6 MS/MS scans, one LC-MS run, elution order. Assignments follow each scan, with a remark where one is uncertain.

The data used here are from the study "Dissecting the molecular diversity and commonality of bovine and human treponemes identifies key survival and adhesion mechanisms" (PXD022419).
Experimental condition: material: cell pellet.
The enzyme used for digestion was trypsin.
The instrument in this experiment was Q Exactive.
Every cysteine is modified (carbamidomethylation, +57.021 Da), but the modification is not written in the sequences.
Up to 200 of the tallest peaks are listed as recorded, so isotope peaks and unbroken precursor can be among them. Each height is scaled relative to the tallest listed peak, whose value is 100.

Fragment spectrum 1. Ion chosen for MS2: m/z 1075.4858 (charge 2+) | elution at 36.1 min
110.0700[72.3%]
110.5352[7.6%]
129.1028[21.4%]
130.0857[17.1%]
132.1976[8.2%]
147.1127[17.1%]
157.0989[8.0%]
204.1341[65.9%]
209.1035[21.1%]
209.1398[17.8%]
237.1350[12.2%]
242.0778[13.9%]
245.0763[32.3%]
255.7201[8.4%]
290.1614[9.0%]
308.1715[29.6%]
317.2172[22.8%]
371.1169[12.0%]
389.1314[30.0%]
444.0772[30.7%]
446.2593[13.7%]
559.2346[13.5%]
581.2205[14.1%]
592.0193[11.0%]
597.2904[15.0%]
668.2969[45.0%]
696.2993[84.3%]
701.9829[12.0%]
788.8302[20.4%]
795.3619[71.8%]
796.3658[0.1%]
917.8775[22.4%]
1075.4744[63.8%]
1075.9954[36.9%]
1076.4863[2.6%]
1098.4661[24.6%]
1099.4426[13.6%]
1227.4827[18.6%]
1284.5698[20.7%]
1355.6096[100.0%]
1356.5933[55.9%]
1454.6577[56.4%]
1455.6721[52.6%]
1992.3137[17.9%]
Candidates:
1. GSDEVAHVASVSANNDEEIGK, carrying a sodium ion in place of a proton (+21.982 Da) at an undetermined site (confidence 0.90)
Fragment ions:
imm H: 110.0700
y1-H2O: 129.1028
y1-NH3: 130.0857
y1: 147.1127
y2: 204.1341
AH internal: 209.1035
HV-CO internal: 209.1398
HV internal: 237.1350
b3-H2O: 242.0778
DE internal: 245.0763
VAH internal: 308.1715
y3: 317.2172
b4-H2O: 371.1169
b4: 389.1314
y4: 446.2593
b6: 559.2346
y5: 597.2904
a7: 668.2969
b7: 696.2993
b8: 795.3619
b8 isotope: 796.3658
y10: 1098.4661
y12: 1284.5698
y13: 1355.6096
y14: 1454.6577
y14 isotope: 1455.6721

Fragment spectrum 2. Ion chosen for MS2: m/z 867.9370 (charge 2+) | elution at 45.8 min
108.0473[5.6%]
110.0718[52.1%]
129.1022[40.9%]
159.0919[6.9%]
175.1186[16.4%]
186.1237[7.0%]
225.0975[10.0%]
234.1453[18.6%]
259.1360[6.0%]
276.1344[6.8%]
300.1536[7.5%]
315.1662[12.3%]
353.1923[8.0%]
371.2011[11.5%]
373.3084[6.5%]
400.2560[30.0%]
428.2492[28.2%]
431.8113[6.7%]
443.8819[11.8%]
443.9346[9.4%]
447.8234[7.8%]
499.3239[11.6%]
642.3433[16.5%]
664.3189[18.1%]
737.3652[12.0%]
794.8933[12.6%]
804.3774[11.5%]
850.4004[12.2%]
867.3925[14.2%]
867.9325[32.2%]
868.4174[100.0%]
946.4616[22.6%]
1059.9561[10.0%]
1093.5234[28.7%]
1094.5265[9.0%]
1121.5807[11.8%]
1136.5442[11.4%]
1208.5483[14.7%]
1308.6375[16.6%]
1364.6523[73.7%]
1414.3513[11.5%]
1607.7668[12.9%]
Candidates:
1. KGEIVDFPVEIDHSK with a sodium ion in place of a proton (+21.982 Da) (unlocalised) (confidence 0.90)
Fragment ions:
imm H: 110.0718
y1-H2O: 129.1022
b2: 186.1237
HS internal: 225.0975
y2: 234.1453
GEI internal: 300.1536
b3: 315.1662
y3-H2O: 353.1923
y3: 371.2011
a4: 400.2560
b4: 428.2492
b6: 642.3433
b14++: 794.8933
precursor++: 867.9325
y8: 946.4616
y9: 1093.5234
y9 isotope: 1094.5265
b10: 1136.5442
y10: 1208.5483
b12: 1364.6523

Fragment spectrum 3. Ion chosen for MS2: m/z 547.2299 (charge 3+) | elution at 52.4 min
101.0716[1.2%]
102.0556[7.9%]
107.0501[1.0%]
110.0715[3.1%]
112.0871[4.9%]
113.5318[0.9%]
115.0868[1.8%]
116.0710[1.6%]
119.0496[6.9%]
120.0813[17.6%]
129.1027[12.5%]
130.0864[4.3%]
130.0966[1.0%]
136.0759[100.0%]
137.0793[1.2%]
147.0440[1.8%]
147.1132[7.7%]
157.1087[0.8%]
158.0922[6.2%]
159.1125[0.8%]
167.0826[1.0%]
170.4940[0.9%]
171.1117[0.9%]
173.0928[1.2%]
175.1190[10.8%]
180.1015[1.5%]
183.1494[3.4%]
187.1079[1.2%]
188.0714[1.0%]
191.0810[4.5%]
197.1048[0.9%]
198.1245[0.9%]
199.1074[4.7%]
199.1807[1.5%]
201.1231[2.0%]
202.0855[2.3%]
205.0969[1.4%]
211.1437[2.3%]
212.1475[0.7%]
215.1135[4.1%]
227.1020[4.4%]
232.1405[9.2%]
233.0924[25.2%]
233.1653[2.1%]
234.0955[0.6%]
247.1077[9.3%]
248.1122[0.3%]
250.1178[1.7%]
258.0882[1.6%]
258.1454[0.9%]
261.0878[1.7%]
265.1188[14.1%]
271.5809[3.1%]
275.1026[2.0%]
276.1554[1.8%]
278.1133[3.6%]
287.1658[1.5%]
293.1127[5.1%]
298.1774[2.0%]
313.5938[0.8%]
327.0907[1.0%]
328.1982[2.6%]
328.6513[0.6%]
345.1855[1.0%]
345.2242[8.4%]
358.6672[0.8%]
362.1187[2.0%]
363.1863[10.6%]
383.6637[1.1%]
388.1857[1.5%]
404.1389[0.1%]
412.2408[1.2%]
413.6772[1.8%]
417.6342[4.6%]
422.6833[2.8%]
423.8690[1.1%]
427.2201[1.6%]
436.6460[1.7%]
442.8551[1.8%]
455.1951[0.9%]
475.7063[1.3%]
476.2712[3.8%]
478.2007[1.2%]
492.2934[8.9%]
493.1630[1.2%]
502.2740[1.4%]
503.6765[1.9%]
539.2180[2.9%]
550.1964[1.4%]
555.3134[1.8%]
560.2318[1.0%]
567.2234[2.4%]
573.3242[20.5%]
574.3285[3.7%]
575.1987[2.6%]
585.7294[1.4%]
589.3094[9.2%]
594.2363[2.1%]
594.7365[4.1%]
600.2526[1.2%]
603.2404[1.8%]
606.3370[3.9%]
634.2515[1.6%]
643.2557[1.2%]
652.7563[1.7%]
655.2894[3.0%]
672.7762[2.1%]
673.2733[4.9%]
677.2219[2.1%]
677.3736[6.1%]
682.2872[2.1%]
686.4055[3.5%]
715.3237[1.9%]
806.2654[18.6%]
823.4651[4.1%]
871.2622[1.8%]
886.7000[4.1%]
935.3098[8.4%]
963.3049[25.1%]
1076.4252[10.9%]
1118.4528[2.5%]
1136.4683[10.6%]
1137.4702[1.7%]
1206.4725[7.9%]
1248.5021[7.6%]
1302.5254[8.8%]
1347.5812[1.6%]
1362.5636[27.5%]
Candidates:
1. YNPEYEEANFLGR, carrying a calcium ion in place of two protons (+37.947 Da) at an undetermined site (confidence 0.90)
Fragment ions:
imm E: 102.0556
imm R-NH3: 112.0871
imm F: 120.0813
imm Y: 136.0759
imm Y isotope: 137.0793
y1-H2O: 157.1087
y1-NH3: 158.0922
LG internal: 171.1117
y1: 175.1190
PE-CO internal: 199.1074
y2-NH3: 215.1135
PE internal: 227.1020
y2: 232.1405
a2: 250.1178
b2-NH3: 261.0878
EY-CO internal: 265.1188
EY-H2O internal: 275.1026
b2: 278.1133
EY internal: 293.1127
y3-NH3: 328.1982
y3: 345.2242
y7-H2O++: 413.6772
y7++: 422.6833
y8-H2O++: 478.2007
y4: 492.2934
y5-NH3: 589.3094
y5: 606.3370
y11-H2O++: 672.7762
y11-NH3++: 673.2733
y6: 677.3736
a7: 935.3098
b7: 963.3049
y9-H2O: 1118.4528
y9: 1136.4683
y9 isotope: 1137.4702
y11: 1362.5636

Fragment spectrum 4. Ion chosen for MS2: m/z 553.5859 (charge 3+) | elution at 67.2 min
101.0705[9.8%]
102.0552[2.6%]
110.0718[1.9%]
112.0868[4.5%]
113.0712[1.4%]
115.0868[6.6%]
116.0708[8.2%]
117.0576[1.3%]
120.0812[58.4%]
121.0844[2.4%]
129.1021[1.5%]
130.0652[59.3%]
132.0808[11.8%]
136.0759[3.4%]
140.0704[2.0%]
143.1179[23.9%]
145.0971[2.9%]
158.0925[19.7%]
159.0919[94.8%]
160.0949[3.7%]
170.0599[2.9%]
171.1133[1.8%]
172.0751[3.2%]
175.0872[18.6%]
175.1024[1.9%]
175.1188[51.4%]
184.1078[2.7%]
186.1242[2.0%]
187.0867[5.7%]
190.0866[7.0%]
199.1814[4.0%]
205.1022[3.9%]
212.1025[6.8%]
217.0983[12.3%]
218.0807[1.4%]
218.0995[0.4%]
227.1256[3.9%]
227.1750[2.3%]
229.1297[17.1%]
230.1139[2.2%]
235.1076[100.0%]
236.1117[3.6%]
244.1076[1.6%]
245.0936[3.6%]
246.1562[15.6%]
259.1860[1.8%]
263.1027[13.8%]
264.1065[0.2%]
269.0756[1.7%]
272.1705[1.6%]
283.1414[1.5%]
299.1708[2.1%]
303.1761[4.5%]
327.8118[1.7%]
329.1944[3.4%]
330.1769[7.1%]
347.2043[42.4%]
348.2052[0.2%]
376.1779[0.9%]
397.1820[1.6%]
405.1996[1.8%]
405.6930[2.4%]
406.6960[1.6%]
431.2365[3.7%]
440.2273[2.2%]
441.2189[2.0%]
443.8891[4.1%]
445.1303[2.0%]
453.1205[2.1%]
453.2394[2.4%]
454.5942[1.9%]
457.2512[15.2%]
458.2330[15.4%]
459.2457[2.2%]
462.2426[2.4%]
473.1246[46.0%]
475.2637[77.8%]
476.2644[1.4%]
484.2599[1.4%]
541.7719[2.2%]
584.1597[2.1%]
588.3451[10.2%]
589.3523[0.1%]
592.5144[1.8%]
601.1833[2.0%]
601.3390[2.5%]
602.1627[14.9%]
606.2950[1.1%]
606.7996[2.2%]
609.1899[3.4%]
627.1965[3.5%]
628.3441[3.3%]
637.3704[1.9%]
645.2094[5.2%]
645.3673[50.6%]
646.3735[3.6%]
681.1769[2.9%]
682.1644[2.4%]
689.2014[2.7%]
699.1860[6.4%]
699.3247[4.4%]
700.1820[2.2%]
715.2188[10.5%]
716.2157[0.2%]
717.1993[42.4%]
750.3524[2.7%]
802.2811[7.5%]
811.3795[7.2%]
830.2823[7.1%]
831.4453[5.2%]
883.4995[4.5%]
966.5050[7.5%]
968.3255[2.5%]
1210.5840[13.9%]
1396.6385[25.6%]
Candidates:
1. DFADEDIWGIQTAR + a sodium ion in place of a proton (+21.982 Da) (site open) (confidence 0.90)
Fragment ions:
imm Q: 101.0705
imm R-NH3: 112.0868
imm F: 120.0812
imm F isotope: 121.0844
GI-CO internal: 143.1179
y1-NH3: 158.0925
imm W: 159.0919
imm W isotope: 160.0949
GI internal: 171.1133
y1: 175.1188
QT-H2O internal: 212.1025
y2-NH3: 229.1297
QT internal: 230.1139
a2: 235.1076
a2 isotope: 236.1117
WG internal: 244.1076
b2-H2O: 245.0936
y2: 246.1562
b2: 263.1027
b2 isotope: 264.1065
GIQ internal: 299.1708
y3-H2O: 329.1944
y3-NH3: 330.1769
y3: 347.2043
y3 isotope: 348.2052
ADE(na)D internal: 453.1205
y4-H2O: 457.2512
y4-NH3: 458.2330
y4: 475.2637
y4 isotope: 476.2644
y5: 588.3451
y5 isotope: 589.3523
y6-NH3: 628.3441
y6: 645.3673
y6 isotope: 646.3735
b6: 715.2188
b6 isotope: 716.2157
y7: 831.4453
y10: 1210.5840
y12: 1396.6385

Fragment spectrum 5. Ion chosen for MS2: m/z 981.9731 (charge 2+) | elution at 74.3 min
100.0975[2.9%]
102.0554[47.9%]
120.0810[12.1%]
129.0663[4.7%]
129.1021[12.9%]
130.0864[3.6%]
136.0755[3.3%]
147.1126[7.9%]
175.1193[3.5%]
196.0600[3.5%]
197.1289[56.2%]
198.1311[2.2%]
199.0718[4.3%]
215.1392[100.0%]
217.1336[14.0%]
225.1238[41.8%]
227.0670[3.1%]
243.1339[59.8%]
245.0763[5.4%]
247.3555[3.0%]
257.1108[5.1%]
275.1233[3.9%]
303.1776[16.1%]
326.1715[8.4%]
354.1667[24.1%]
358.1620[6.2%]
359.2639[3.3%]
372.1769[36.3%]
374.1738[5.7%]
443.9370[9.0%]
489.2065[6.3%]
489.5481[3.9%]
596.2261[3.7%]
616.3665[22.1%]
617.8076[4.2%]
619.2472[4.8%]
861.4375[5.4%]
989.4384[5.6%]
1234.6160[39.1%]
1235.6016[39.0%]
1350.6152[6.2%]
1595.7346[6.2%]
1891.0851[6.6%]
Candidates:
1. EIELEDPFENMGAQ(deam)LVK (confidence 0.80)
Fragment ions:
a1: 102.0554
imm F: 120.0810
GA internal: 129.0663
y1-H2O: 129.1021
y1-NH3: 130.0864
y1: 147.1126
a2: 215.1392
b2-H2O: 225.1238
ED-H2O internal: 227.0670
b2: 243.1339
ED internal: 245.0763
b3-H2O: 354.1667
LED internal: 358.1620
y3: 359.2639
b3: 372.1769
PFE internal: 374.1738
y6: 616.3665
y11++: 617.8076
y8: 861.4375
y11: 1234.6160

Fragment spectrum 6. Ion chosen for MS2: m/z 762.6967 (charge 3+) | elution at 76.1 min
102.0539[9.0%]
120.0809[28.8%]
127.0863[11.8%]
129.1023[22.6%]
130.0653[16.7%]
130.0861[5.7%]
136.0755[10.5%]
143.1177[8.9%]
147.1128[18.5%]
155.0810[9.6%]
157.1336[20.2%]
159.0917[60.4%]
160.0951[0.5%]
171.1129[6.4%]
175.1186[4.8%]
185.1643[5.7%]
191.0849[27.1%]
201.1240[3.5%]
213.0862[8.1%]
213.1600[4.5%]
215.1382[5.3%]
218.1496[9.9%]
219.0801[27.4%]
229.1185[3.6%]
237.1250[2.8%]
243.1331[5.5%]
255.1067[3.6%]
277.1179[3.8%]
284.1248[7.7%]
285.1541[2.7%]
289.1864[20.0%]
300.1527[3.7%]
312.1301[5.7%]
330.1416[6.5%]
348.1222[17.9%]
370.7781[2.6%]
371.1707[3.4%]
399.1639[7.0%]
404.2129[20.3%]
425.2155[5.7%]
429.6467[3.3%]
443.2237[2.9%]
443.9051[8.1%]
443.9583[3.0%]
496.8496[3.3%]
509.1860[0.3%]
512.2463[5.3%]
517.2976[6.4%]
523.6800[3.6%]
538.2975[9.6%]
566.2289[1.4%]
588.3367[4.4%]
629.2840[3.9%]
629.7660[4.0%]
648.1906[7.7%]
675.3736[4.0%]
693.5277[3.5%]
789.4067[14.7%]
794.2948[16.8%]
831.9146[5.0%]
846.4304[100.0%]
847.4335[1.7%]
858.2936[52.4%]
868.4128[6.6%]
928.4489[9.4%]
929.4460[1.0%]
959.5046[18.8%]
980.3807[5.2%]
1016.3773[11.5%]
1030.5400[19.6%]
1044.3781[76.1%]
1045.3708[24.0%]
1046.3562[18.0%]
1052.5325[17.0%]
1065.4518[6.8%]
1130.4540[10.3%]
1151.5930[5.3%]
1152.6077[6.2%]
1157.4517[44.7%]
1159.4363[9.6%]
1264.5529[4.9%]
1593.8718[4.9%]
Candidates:
1. M(ox)AEFEPDWIVAIGGGSALDAAK with a sodium ion in place of a proton (+21.982 Da) (unlocalised) (confidence 0.90)
Fragment ions:
imm E: 102.0539
imm F: 120.0809
y1-H2O: 129.1023
y1-NH3: 130.0861
VA-CO internal: 143.1177
y1: 147.1128
b2-CH4SO: 155.0810
imm W: 159.0917
imm W isotope: 160.0951
VA internal: 171.1129
IV-CO internal: 185.1643
a2: 191.0849
y2-NH3: 201.1240
IV internal: 213.1600
y2: 218.1496
b2: 219.0801
LD internal: 229.1185
EF internal: 277.1179
b3-CH4SO: 284.1248
IGGG internal: 285.1541
y3: 289.1864
ALD internal: 300.1527
b3: 348.1222
y4: 404.2129
y5: 517.2976
y6: 588.3367
y7: 675.3736
y9: 789.4067
b7-CH4SO: 794.2948
y17++: 831.9146
y10: 846.4304
y10 isotope: 847.4335
b7: 858.2936
y11: 959.5046
b8-CH4SO: 980.3807
a8: 1016.3773
y12: 1030.5400
b8: 1044.3781
b9: 1157.4517